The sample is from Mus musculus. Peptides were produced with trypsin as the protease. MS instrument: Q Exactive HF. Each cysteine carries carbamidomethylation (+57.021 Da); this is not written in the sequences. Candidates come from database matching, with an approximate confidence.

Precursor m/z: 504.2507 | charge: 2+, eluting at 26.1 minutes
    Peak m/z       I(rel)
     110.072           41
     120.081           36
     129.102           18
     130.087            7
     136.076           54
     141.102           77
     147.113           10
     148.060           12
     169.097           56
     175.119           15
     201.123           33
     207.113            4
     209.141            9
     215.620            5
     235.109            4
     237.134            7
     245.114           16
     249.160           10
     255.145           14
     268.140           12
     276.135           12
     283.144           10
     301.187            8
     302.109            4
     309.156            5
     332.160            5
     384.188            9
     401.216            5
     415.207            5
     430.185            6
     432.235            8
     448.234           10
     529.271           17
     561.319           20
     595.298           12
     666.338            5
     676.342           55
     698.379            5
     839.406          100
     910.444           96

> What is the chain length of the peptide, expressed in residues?
Its length is 8 residues.

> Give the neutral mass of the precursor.
The neutral mass is 1006.487 Da, from (m/z − 1.00728) × 2.

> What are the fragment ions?
120.08 immonium F, 136.08 immonium Y, 141.10 a2, 148.06 y1, 169.10 b2, 207.11 AY-CO internal, 235.11 AY internal, 245.11 y2, 276.14 FQ internal, 332.16 b3, 384.19 y3-NH3, 401.22 y3, 432.24 FQR internal, 529.27 y4, 595.30 YFQR internal, 676.34 y5, 839.41 y6, 910.44 y7

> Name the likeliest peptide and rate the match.
PAYFQRPE 99%

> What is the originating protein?
Eukaryotic translation initiation factor 3 subunit A (Eif3a, P23116), residues 2 to 9.

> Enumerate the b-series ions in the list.
b2 and b3.

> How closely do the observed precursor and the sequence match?
Theory gives m/z 504.2509; the error is then -0.4 ppm.